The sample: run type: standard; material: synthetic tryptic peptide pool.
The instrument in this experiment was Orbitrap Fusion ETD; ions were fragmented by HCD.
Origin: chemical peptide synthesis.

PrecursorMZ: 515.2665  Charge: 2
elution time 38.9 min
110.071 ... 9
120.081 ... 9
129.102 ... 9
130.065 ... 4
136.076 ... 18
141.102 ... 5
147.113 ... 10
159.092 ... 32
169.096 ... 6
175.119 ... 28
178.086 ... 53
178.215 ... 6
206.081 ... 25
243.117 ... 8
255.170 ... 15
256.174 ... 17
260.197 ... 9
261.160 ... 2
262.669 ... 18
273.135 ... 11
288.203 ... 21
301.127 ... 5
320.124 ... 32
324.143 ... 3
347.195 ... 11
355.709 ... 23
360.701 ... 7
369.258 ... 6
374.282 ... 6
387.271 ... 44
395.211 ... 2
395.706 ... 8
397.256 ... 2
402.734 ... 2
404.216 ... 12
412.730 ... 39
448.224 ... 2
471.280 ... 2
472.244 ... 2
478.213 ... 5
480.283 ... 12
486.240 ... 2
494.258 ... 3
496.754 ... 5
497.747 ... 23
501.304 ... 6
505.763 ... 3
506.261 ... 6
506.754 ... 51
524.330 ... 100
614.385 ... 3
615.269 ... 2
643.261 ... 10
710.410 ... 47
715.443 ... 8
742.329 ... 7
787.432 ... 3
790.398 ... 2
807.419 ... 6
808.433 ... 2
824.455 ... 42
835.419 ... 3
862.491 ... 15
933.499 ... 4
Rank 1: [+42.0106]-YNWHVLR
P(correct): 0.85
Runners-up: something else [0.15]
PTMs: acetylation on the N-terminus; Elemental formula: C49H68N14O11; Theoretical neutral mass: 1028.5192 Da; Precursor error: -0.7 ppm; Bond coverage: 6 of 6; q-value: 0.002; Measured neutral mass: 1028.518 Da; Residues the ladder does not order: none
Ions assigned:
Imm-H: 110.071
Imm-Y: 136.076
Imm-W: 159.092
y1: 175.119
a1: 178.086
b1: 206.081
y4 2+: 262.669
internal NW-CO: 273.135
y2: 288.203
internal NW: 301.127
b2: 320.124
internal WH: 324.143
y5-NH3 2+: 347.195
y5 2+: 355.709
y3-H2O: 369.258
y3: 387.271
y6-NH3 2+: 404.216
y6 2+: 412.730
a3: 478.213
precursor-H2O 2+: 506.261
precursor-NH3 2+: 506.754
y4: 524.330
a4: 615.269
b4: 643.261
y5: 710.410
b5: 742.329
y6-NH3: 807.419
y6: 824.455